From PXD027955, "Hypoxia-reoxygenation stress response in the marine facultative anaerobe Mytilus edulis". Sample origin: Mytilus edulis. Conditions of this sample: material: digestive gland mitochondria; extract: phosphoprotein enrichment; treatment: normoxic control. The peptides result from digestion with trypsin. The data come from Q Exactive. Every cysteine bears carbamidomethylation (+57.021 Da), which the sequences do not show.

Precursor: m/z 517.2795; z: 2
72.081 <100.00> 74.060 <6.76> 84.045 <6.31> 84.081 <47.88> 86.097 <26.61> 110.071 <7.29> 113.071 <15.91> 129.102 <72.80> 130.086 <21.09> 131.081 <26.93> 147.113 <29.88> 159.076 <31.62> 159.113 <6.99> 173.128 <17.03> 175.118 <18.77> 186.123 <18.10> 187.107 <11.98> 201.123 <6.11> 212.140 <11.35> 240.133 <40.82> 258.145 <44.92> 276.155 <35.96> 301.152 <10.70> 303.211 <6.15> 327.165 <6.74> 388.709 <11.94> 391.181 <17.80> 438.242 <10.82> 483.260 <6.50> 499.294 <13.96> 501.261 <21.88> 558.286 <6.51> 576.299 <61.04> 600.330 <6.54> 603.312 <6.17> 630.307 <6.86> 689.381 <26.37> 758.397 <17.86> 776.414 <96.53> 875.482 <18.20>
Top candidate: GTVSLGKDEK - 99%
Elemental formula: C43H76N12O17; Calculated monoisotopic mass: 1032.5451 Da; Share of listed intensity explained: 90%; Cleavages seen: 7 of 9; Protein: Methyltransferase FkbM domain-containing protein (MEDL_46342, A0A8S3TIX9); Taxon: Mytilus edulis
Fragment assignments: {"imm(V)": 72.08, "imm(T)": 74.06, "imm(E-H2O)": 84.05, "imm(K-NH3)": 84.08, "imm(L/I)": 86.10, "y1-H2O": 129.10, "y1-NH3": 130.09, "a2": 131.08, "y1": 147.11, "b2": 159.08, "internal VS-CO": 159.11, "internal TV-CO": 173.13, "internal GK": 186.12, "internal VS": 187.11, "internal TV": 201.12, "b3-H2O": 240.13, "b3": 258.15, "y2": 276.16, "internal GKD": 301.15, "b4-H2O": 327.17, "y7²⁺": 388.71, "y3": 391.18, "y8²⁺": 438.24, "y4-H2O": 501.26, "y5-H2O": 558.29, "y5": 576.30, "y6": 689.38, "b8": 758.40, "y7": 776.41, "y8": 875.48}